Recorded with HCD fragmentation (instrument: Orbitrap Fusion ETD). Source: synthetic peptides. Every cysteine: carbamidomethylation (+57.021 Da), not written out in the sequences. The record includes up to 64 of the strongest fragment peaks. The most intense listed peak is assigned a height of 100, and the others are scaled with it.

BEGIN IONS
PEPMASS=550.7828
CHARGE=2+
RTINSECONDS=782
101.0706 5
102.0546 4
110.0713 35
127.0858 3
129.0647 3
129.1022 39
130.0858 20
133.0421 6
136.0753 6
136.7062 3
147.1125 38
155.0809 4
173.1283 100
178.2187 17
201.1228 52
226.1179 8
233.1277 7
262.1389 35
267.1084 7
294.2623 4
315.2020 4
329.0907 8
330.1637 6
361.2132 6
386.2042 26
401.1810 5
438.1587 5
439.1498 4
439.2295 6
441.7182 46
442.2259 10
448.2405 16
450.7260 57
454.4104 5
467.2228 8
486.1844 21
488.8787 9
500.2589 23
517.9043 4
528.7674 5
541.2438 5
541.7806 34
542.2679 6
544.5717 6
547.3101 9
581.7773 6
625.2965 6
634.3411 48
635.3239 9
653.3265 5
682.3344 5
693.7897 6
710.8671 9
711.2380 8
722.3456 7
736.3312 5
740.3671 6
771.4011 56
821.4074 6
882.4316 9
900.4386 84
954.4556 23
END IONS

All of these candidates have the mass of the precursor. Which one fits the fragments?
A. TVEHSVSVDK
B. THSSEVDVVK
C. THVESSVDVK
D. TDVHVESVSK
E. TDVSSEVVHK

A: TVEHSVSVDK. The counts of b and y ions that match are 17 for A, 3 for B, 8 for C, 3 for D and 3 for E.

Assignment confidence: 0.99
Peak identities: 147.1125 [y1], 262.1389 [y2], 361.2132 [y3], 448.2405 [y4], 547.3101 [y5], 634.3411 [y6], 771.4011 [y7], 386.2042 [y7++], 900.4386 [y8], 450.7260 [y8++], 500.2589 [y9++], 201.1228 [b2], 330.1637 [b3], 467.2228 [b4], 653.3265 [b6], 740.3671 [b7], 954.4556 [b9], 129.1022 [y1-H2O], 130.0858 [y1-NH3], 882.4316 [y8-H2O], 441.7182 [y8-H2O++], 635.3239 [b6-H2O], 722.3456 [b7-H2O], 821.4074 [b8-H2O], 173.1283 [a2], 439.2295 [a4], 541.7806 [prec-H2O++], 542.2679 [prec-NH3++], 267.1084 [internal EH], 102.0546 [imm E], 110.0713 [imm H], 442.2259 [y8-H2O++ M+1]